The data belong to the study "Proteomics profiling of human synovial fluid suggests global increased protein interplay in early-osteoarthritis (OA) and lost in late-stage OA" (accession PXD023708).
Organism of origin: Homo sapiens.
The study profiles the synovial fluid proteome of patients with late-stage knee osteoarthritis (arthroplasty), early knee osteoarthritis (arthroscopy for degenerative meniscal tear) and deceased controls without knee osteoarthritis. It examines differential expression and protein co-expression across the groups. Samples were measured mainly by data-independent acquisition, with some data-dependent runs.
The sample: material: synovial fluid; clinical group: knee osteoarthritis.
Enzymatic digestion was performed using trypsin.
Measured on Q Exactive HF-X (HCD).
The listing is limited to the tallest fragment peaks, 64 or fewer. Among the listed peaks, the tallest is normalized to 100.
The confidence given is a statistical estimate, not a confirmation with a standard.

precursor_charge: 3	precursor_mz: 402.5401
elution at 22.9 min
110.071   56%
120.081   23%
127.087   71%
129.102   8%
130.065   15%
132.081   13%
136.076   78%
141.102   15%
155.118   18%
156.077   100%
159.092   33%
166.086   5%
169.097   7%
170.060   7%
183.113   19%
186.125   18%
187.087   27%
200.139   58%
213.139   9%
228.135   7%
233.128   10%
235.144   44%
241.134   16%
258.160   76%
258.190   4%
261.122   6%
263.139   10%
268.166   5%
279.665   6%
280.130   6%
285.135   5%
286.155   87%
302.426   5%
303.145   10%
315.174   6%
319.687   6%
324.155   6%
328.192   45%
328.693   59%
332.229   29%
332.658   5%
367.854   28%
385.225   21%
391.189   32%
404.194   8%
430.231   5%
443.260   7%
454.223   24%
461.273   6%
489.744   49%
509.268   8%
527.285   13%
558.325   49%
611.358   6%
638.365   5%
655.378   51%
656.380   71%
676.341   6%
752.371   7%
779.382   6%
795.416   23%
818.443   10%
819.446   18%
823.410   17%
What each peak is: 110.071 [imm(H)], 120.081 [imm(F)], 136.076 [imm(Y)], 156.077 [y1], 200.139 [a2], 228.135 [b2], 285.135 [y2-H2O], 303.145 [y2], 332.658 [y5^2], 404.194 [y3], 454.223 [y7^2], 489.744 [y8^2]
Rank 1: NLASRPYTFH - very high, 99%
Chemical formula: C55H80N16O15
Calculated mass: 1204.5989 Da
Precursor mass error: -0.4 ppm
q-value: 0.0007
Precursor neutral mass: 1204.598 Da
Cleavage: one end was not made by the enzyme
Order not fixed by the main ion series: N1-L2, S4-R5, P6-Y7